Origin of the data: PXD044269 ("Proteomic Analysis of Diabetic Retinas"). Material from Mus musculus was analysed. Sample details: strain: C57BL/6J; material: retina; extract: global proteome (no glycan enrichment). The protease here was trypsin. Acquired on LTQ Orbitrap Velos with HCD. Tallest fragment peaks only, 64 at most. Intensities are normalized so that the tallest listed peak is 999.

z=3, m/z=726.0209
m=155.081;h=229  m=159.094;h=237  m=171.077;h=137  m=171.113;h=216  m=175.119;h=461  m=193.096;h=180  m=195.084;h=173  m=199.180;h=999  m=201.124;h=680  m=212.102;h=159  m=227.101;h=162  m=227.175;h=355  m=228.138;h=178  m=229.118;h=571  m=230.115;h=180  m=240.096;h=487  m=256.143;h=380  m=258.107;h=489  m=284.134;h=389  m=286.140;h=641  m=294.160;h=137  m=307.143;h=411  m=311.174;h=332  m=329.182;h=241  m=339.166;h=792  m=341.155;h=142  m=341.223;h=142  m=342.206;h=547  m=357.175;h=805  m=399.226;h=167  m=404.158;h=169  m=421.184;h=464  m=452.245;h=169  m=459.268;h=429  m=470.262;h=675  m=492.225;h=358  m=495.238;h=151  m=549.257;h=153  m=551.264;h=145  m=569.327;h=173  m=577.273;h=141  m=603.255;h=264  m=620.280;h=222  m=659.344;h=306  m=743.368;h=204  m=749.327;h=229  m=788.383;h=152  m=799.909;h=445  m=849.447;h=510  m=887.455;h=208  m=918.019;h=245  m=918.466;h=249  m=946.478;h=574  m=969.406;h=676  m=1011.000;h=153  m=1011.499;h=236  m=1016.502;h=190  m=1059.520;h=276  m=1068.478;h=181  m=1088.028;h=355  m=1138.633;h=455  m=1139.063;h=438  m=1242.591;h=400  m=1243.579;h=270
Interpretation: [Acetyl]-AGSVLVQAGPWVGYEQANC[Carbamidomethyl]K
Match confidence: 0.90
Error: -0.5 ppm | Explained intensity: 35% | Bond coverage: 12 of 19 | Source protein: Beta-crystallin B2 (Crybb2, P62696) | Measured neutral mass: 2175.041 Da | Order not fixed by the main ion series: A1-G2, Q7-W11, G13-Y14, C19-K20
Ion assignments:
357.175	b4+
339.166	b4-H2O+
969.406	y8+
470.262	b5+
258.107	b3+
240.096	b3-H2O+
421.184	y3+
307.143	y2+
492.225	y4+
603.255	y5-NH3+
329.182	a4+
159.094	Imm-W
749.327	y6+
620.280	y5+
1068.478	y9+
230.115	a3+
569.327	b6+
452.245	b5-H2O+
404.158	y3-NH3+
171.077	b2+